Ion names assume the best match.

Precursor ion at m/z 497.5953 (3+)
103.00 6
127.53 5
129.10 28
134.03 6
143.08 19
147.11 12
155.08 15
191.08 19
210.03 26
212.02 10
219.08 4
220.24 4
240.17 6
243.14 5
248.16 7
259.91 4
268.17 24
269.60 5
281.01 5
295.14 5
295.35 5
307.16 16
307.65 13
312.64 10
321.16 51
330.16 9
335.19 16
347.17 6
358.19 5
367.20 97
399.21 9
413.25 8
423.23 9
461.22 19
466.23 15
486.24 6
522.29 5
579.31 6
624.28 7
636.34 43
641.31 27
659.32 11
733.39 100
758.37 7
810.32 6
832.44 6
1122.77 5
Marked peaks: 147.11 (y1 +K), 248.16 (y2 +T), 335.19 (y3 +S), 466.23 (y4 +M), 579.31 (y5 +L), 636.34 (y6 +G), 733.39 (y7 +P), 367.20 (y7 2+), 219.08 (b2 +SM), 347.17 (b3 +K), 461.22 (b4 +N), 659.32 (b6 +PT), 330.16 (b6 2+), 129.10 (y1-H2O), 358.19 (y7-H2O 2+), 641.31 (b6-H2O), 321.16 (b6-H2O 2+), 191.08 (a2), 155.08 (int(PG)), 243.14 (int(KN)), 268.17 (int(PGL)), 399.21 (int(PGLM)), 486.24 (int(PGLMS))
First choice: SMKNPTVPGLMSTK
Match confidence: secure
Calculated mass: 1489.7633 Da
Mass error: +0.5 ppm
Explained intensity: 73%
Cleavages seen: 11 of 13
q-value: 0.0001
Measured neutral mass: 1489.764 Da

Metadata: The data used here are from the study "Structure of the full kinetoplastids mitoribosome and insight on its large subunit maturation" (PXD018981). The study covers Leishmania tarentolae and Trypanosoma cruzi cruzi. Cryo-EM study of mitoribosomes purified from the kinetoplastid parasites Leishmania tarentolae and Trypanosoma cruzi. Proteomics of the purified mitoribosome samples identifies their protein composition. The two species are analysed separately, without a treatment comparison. The enzyme used for digestion was trypsin. Instrument used: Q Exactive.